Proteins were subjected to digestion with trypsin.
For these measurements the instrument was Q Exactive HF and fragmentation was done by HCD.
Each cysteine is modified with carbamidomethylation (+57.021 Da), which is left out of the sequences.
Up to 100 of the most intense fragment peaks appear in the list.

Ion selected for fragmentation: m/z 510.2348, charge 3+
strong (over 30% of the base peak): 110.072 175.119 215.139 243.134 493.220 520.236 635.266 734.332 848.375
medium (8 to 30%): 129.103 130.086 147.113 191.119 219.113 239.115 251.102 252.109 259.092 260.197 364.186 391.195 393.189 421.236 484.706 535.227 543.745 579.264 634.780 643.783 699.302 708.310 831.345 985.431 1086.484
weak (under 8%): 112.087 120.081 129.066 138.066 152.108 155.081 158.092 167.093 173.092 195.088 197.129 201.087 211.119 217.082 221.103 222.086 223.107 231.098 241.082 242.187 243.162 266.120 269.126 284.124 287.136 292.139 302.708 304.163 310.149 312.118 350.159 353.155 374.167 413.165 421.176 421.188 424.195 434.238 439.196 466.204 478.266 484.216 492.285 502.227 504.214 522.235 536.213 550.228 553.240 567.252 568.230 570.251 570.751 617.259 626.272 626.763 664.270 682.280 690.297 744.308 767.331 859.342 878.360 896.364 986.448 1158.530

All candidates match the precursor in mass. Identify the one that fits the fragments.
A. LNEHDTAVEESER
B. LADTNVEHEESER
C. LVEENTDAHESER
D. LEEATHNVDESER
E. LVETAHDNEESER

Option D. Count the b and y ions that match: 5 for A, 5 for B, 5 for C, 15 for D and 6 for E.

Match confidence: very high
Fragment ions:
110.072,immonium H
112.087,immonium R-NH3
155.081,int. AT-H2O
158.092,y1-NH3
173.092,int. AT
175.119,y1
201.087,int. EA
211.119,int. TH-CO
215.139,a2
217.082,int. ES
221.103,int. TH-H2O
231.098,int. EE-CO
239.115,int. TH
241.082,int. EE-H2O
243.134,b2
252.109,y4-NH3^2
259.092,int. EE
287.136,y2-NH3
292.139,int. ATH-H2O
304.163,y2
310.149,int. ATH
353.155,int. THN
374.167,y3-NH3
391.195,y3
424.195,int. ATHN
439.196,int. EATH
466.204,int. HNVD
484.216,y8-H2O^2
484.706,y8-NH3^2
493.220,y8^2
502.227,y4-H2O
520.236,y4
535.227,y9-NH3^2
543.745,y9^2
570.251,y10-H2O^2
570.751,y10-NH3^2
579.264,y10^2
617.259,y5-H2O
634.780,y11-H2O^2
635.266,y5
643.783,y11^2
699.302,y12-H2O^2
708.310,y12^2
734.332,y6
831.345,y7-NH3
848.375,y7
985.431,y8
1086.484,y9